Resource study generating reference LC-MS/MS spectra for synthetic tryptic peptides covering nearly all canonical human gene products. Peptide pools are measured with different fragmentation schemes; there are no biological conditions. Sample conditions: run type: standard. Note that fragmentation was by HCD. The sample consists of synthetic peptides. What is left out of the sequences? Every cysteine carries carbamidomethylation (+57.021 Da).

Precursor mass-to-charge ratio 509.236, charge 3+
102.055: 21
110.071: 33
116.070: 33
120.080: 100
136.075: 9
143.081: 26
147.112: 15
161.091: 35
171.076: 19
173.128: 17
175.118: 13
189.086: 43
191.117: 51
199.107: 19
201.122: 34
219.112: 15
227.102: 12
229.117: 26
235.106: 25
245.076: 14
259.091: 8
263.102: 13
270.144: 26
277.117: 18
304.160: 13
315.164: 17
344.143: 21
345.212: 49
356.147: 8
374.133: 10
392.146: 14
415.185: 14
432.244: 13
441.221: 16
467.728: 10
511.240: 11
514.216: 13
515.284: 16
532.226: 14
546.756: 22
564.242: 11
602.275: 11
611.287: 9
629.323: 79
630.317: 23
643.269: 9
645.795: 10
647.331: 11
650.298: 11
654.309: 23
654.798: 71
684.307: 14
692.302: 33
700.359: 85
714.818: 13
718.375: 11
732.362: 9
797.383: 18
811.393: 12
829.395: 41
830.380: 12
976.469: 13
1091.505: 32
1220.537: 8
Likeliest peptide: STVEDFEANTSPTK - 0.99
Elemental formula: C64H100N16O27
Calculated monoisotopic mass: 1524.6944 Da
Explained intensity: 63%
Backbone bonds with an ion: 7 of 13
Order not fixed by the main ion series: S1-T2, V3-D5, F6-E7, N9-T10, P12-T13
Ions assigned: y1 +K 147.11, y3 +PT 345.21, y4 +S 432.24, y6 +NT 647.33, y7 +A 718.38, b2 +ST 189.09, b5 +VED 532.23, y2-NH3^2 116.07, y5-H2O 515.28, y6-H2O 629.32, y6-H2O^2 315.16, y7-H2O 700.36, y8-H2O 829.40, y8-NH3 830.38, y9-H2O 976.47, y10-H2O 1091.51, y11-H2O 1220.54, b2-H2O 171.08, b3-H2O 270.14, b5-H2O 514.22, a2 161.09, int TV-CO 173.13, int PT 199.11, int TV 201.12, int VE 229.12, int DF-CO 235.11, int ED 245.08, int DF 263.10, int FE 277.12, int VED 344.14, int EDF-H2O 374.13, int EDF 392.15, immonium E 102.06, immonium F 120.08